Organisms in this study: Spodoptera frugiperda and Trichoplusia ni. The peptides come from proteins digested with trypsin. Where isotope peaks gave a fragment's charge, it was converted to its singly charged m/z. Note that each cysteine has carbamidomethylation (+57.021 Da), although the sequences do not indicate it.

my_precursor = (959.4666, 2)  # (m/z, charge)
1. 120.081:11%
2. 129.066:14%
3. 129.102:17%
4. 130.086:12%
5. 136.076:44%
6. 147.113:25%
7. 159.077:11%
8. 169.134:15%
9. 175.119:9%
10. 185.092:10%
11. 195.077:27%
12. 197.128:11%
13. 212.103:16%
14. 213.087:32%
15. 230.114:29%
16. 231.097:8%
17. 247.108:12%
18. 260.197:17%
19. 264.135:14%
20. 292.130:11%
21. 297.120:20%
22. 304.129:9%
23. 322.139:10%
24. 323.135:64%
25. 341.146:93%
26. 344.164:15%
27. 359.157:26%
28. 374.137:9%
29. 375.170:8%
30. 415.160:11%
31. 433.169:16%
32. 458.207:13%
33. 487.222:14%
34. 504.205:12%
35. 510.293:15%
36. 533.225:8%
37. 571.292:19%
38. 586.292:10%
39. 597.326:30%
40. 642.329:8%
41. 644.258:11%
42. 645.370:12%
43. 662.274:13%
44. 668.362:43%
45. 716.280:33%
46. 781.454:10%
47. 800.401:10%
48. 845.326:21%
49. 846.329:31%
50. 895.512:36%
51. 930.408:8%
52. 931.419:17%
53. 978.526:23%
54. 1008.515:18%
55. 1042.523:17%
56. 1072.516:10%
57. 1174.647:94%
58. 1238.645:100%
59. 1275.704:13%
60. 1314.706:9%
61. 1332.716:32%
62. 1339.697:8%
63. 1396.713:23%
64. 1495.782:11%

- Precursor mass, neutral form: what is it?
  The value is 1916.919 Da, the product of (m/z − 1.00728) and 2.

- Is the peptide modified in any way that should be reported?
  The answer is yes: oxidation on M9.

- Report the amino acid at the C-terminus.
  K = lysine.

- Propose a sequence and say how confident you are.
  1) ETQYGTPVM[+15.9949]NIASSYLK (near certain)

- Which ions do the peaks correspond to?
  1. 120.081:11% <unknown>
2. 129.066:14% <unknown>
3. 129.102:17% <y1-H2O>
4. 130.086:12% <y1-NH3>
5. 136.076:44% <imm(Y)>
6. 147.113:25% <y1>
7. 159.077:11% <int. GT>
8. 169.134:15% <int. PV-CO>
9. 175.119:9% <unknown>
10. 185.092:10% <unknown>
11. 195.077:27% <unknown>
12. 197.128:11% <int. PV>
13. 212.103:16% <int. TQ-H2O>
14. 213.087:32% <b2-H2O>
15. 230.114:29% <int. TQ>
16. 231.097:8% <b2>
17. 247.108:12% <unknown>
18. 260.197:17% <y2>
19. 264.135:14% <int. QY-CO>
20. 292.130:11% <int. QY>
21. 297.120:20% <unknown>
22. 304.129:9% <int. YGT-H2O>
23. 322.139:10% <int. YGT>
24. 323.135:64% <unknown>
25. 341.146:93% <b3-H2O>
26. 344.164:15% <int. PVM[+15.9949]>
27. 359.157:26% <b3>
28. 374.137:9% <unknown>
29. 375.170:8% <int. M[+15.9949]NI>
30. 415.160:11% <unknown>
31. 433.169:16% <unknown>
32. 458.207:13% <int. PVM[+15.9949]N>
33. 487.222:14% <unknown>
34. 504.205:12% <b4-H2O>
35. 510.293:15% <y4>
36. 533.225:8% <unknown>
37. 571.292:19% <int. PVM[+15.9949]NI>
38. 586.292:10% <unknown>
39. 597.326:30% <y5>
40. 642.329:8% <int. PVM[+15.9949]NIA>
41. 644.258:11% <unknown>
42. 645.370:12% <unknown>
43. 662.274:13% <b6-H2O>
44. 668.362:43% <y6>
45. 716.280:33% <unknown>
46. 781.454:10% <y7>
47. 800.401:10% <unknown>
48. 845.326:21% <unknown>
49. 846.329:31% <unknown>
50. 895.512:36% <unknown>
51. 930.408:8% <unknown>
52. 931.419:17% <unknown>
53. 978.526:23% <y9-CH4SO>
54. 1008.515:18% <unknown>
55. 1042.523:17% <y9>
56. 1072.516:10% <unknown>
57. 1174.647:94% <y11-CH4SO>
58. 1238.645:100% <y11>
59. 1275.704:13% <y12-CH4SO>
60. 1314.706:9% <unknown>
61. 1332.716:32% <y13-CH4SO>
62. 1339.697:8% <y12>
63. 1396.713:23% <y13>
64. 1495.782:11% <y14-CH4SO>

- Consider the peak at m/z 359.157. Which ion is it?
  The identity of the m/z 359.157 peak is b3: the first 3 residues (ETQ), charge 1+.

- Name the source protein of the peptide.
  SFRICE_003924 (SFRICE_003924, A0A2H1WLR3, Spodoptera frugiperda), residues 686 to 702 (not unique: other genes encoding it, 1).